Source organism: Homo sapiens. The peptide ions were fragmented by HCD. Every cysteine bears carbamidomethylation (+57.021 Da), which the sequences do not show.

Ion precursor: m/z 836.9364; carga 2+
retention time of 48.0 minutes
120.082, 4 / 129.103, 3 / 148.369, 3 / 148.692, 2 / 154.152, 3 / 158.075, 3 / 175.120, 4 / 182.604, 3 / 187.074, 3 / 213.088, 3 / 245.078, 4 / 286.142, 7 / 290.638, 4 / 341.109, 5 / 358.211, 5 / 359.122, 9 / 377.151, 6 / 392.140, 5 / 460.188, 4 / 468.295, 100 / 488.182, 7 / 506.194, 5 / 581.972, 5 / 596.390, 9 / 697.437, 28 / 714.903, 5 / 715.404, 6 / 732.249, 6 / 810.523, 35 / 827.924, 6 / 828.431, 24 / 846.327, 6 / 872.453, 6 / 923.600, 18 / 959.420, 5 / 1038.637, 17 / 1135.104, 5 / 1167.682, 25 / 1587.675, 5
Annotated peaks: 175.120 = y1, 468.295 = y4, 596.390 = y5, 697.437 = y6, 810.523 = y7, 923.600 = y8, 1038.637 = y9, 1167.682 = y10, 714.903 = y12++, 245.078 = b2, 359.122 = b3, 506.194 = b4, 341.109 = b3-H2O, 488.182 = b4-H2O, 732.249 = b6-H2O, 846.327 = b7-NH3, 827.924 = prec-H2O++, 828.431 = prec-NH3++, 120.082 = immonium F, 715.404 = y12++ iso1
Call: EDNFEDIITKPPVR - high
Precursor mass error: +6.8 ppm | Intensity explained: 81% | From protein: Cytoplasmic dynein 1 light intermediate chain 1 (DYNC1LI1, Q9Y6G9) | Organism: Homo sapiens | Precursor neutral mass: 1671.858 Da